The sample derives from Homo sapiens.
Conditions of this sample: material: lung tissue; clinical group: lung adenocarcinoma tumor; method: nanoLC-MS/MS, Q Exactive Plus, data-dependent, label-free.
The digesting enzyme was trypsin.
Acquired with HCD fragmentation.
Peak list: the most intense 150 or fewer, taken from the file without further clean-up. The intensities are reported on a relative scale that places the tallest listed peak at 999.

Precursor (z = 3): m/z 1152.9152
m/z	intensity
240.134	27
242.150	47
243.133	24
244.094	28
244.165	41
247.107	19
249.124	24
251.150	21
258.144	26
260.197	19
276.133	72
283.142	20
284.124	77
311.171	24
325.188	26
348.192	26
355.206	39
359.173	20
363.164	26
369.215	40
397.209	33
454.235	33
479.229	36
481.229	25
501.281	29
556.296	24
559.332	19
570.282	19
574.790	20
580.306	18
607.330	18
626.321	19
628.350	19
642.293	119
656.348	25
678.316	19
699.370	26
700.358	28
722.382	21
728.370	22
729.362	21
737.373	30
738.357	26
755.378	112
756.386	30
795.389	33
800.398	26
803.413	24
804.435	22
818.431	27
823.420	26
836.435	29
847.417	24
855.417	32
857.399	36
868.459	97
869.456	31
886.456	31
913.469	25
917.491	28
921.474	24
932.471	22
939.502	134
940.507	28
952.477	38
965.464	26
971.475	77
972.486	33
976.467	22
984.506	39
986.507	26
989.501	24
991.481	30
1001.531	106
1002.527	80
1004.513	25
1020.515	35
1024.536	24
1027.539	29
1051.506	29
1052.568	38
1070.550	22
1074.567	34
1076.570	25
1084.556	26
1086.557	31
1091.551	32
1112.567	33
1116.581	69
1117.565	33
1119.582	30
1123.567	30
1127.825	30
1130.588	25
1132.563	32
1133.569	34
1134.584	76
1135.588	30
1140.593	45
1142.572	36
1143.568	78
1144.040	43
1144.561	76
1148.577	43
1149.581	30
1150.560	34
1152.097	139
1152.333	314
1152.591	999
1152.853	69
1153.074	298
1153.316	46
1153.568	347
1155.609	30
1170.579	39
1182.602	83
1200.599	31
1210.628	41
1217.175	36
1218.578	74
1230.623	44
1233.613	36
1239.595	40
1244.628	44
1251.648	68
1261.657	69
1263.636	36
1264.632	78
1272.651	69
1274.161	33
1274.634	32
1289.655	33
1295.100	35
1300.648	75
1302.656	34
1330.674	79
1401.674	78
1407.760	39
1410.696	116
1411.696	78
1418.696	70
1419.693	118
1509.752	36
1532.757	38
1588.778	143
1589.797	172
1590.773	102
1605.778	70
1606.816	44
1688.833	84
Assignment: IVHELDQGQQLSSIGVELVDNELAILYMNSK isolated at M+1
Probability: 90%
Modified residues: none; Monoisotopic mass: 3454.7654 Da; Matched intensity: 34%; Backbone bonds with an ion: 14 of 30; Protein's organism: Homo sapiens; Neutral mass: 3455.724 Da (M+1 peak); Order not shown by the fragments: I1-E4, L5-Q9, S12-G15, V16-L18, D20-E22, N29-K31
Fragment annotation: 1152.59 precursor(3+) | 1588.78 b15-NH3 | 939.50 y8 | 642.29 y5 | 1419.69 b13-NH3+i | 1410.70 y12 | 755.38 y6 | 868.46 y7 | 1330.67 b12-H2O | 1411.70 y12+i | 1418.70 b13-NH3 | 1261.66 b11 | 1244.63 b11-NH3 | 1148.58 b10 | 1407.76 b26(2+) | 1052.57 y9 | 479.23 y4 | 1509.75 y13 | 1020.52 b9 | 1302.66 y24-NH3(2+) | 1274.16 y23-NH3(2+) | 869.46 y7+i | 1149.58 b10+i | 756.39 y6+i | 737.37 y6-H2O | 940.51 y8+i | 240.13 b4(2+) | 348.19 y3 | 258.14 SIG internal | 738.36 y6-NH3 | 921.47 y8-H2O | 803.41 b15(2+) | 574.79 b10(2+)